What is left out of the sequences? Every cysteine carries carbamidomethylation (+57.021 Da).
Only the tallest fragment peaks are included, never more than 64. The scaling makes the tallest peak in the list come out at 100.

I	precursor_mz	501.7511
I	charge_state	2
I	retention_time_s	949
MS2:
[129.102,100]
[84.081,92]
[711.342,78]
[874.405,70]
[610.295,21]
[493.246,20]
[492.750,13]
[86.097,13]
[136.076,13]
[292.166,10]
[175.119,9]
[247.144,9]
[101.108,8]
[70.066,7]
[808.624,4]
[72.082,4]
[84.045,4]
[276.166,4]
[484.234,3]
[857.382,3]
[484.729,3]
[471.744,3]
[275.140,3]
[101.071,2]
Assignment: KYTGNTYR (confidence 99%)
Modified residues: none
Chemical formula: C44H67N13O14
Monoisotopic mass: 1001.4930 Da
Explained intensity: 69%
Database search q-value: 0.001
From protein: Fibronectin (FN1, P02751)
Taxon: Homo sapiens
Termini: one end was not made by the enzyme
What each peak is: y1 (175.119), y5 (610.295), y6 (711.342), y7 (874.405), b2 (292.166), y7-17 (857.382), b2-17 (275.140), a1 (101.108), precursor-18^2 (492.750), precursor-17^2 (493.246), imm(K-17) (84.081), imm(Y) (136.076)

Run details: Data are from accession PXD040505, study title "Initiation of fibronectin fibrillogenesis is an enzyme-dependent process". The sample analysed here came from Homo sapiens. The study asks whether fibronectin fibril formation starts with an enzyme-dependent step before force transmission, namely fibronectin oxidation by lysyl oxidase family members. Mass spectrometry was used to detect oxidation of lysine residues on fibronectin. The enzyme used for digestion was trypsin. Spectra were acquired by HCD fragmentation.